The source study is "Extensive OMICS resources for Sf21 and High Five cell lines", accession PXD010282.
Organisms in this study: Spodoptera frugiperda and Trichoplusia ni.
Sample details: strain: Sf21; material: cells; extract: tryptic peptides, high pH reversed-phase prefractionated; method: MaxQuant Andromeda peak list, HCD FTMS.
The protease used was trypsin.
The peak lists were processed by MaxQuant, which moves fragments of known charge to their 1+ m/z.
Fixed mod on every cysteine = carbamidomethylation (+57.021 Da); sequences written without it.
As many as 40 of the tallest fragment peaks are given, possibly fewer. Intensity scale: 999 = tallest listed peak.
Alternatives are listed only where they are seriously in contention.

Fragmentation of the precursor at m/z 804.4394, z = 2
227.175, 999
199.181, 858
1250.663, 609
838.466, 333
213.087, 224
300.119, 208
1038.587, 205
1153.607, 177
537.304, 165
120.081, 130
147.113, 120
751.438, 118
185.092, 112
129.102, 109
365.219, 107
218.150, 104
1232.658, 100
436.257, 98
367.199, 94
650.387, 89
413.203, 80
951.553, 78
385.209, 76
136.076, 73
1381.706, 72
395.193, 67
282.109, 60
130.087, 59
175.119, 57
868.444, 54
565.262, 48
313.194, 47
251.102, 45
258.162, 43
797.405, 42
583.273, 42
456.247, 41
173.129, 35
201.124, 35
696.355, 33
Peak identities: y_1 +K 147.113, y_2 +A 218.150, y_3 +F 365.219, y_4 +A 436.257, y_5 +T 537.304, y_6 +L 650.387, y_7 +T 751.438, y_8 +S 838.466, y_9 +L 951.553, y_10 +S 1038.587, y_11 +D 1153.607, y_12 +P 1250.663, y_13 +M 1381.706, b_2 +LL 227.175, y_1-H2O 129.102, y_1-NH3 130.087, y_2-NH3 201.124, y_12-H2O 1232.658, a_2 199.181, int. PD-CO 185.092, int. PD 213.087, int. PDS-H2O 282.109, int. PDS 300.119, int. PDSL 413.203, imm F 120.081
Top candidate: LLMPDSLSTLTAFAK 0.99
Precursor mass error: +0.1 ppm
Matched intensity: 87%
Bond coverage: 13 of 14
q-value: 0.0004
Order not shown by the fragments: none